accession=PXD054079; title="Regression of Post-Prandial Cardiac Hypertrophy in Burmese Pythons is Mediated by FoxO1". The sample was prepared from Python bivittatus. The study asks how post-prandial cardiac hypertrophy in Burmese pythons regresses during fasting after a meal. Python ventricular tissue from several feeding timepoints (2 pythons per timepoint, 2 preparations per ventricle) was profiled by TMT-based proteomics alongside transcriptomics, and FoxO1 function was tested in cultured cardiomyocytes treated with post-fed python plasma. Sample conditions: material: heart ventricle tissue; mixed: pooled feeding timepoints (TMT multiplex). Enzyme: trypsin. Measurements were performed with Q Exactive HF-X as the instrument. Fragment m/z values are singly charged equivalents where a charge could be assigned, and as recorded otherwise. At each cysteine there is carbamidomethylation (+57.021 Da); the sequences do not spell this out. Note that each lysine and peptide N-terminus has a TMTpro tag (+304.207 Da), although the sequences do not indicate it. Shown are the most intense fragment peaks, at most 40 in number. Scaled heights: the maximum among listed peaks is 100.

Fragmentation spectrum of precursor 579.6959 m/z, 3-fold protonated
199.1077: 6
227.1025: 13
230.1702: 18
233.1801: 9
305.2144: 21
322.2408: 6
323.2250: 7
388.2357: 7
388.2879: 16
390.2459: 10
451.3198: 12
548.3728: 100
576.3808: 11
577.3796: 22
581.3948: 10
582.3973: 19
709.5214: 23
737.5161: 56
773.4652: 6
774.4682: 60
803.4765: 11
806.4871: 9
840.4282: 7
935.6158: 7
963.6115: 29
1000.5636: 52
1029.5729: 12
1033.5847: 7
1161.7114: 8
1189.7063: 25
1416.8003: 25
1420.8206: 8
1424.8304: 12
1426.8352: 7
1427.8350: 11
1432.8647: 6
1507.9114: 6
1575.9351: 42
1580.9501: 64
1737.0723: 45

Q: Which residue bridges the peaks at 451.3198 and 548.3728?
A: They sit 97.0530 apart, and that matches proline (P) (residue mass 97.0528).

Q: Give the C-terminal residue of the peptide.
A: Lysine, symbol K.

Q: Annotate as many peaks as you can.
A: 451.3198 y1 +K, 548.3728 y2 +P, 774.4682 y4 +PE, 1000.5636 y6 +PE, 737.5161 b1 +K, 963.6115 b3 +PE, 1189.7063 b5 +PE, 709.5214 a1, 935.6158 a3, 1161.7114 a5, 1737.0723 precursor, 199.1077 internal PE-28, 227.1025 internal PE, 305.2144 tag ion

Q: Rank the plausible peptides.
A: KPEPEPK [very likely, 95%]

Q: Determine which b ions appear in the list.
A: b1, b3 and b5.